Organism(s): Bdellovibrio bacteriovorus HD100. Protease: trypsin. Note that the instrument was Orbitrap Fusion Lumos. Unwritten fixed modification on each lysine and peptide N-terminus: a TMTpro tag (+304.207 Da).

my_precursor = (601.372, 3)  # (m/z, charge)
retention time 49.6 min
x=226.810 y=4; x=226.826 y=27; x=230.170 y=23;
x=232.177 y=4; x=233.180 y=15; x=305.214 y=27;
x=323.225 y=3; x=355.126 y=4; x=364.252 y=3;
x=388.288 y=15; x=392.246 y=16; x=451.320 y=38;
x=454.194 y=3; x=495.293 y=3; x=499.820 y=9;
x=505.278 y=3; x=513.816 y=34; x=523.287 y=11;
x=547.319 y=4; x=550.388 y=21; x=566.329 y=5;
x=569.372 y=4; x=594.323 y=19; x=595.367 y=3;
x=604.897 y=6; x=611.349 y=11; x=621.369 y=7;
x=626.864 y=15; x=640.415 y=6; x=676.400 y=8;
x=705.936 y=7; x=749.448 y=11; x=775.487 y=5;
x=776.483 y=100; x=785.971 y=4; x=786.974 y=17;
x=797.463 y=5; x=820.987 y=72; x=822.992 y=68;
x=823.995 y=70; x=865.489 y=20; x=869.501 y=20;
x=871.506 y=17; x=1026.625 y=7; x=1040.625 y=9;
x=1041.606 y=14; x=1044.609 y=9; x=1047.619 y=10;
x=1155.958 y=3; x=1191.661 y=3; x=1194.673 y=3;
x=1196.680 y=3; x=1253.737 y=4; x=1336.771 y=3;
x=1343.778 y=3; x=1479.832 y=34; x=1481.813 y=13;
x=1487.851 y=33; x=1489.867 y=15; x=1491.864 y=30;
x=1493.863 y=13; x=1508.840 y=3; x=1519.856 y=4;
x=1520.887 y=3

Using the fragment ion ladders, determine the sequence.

Precursor (3+) at m/z 601.372: neutral mass 1801.094 Da.

We read the y series from the C-terminus, starting from water plus a proton (19.018):
y1 451.320: +432.302 = K(+304.21)
y2 550.388: +99.068 = V
y4 776.483: +226.095 = maybe E + P; order not shown
Spacing between the final y ion and MH+: 1025.62 = a gap, left open

b series, reading in from the N-terminus, initial value a proton (1.007):
b1 392.246: +391.239 = S with the terminal +304.21
b2 523.287: +131.041 = M
b3 594.323: +71.036 = A
b4 1026.625: +432.302 = K(+304.21)

From these steps alone: SMAK(226.095 Da)VK.

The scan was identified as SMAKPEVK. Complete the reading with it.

- PE: calculated 226.095, observed 226.095
Calculated mass 1801.095 Da; observed 1801.094 Da.

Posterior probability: 0.99
Fragment annotation: 305.21: intact tag; 364.25: a1; 392.25: b1; 451.32: y1; 495.29: a2; 505.28: b2-H2O; 513.82: b4(2+); 523.29: b2; 550.39: y2; 566.33: a3; 594.32: b3; 595.37: p-H2O(3+); 604.90: y5(2+); 626.86: b6(2+); 640.42: y6(2+); 676.40: b7(2+); 705.94: y7(2+); 776.48: y4; 1026.63: b4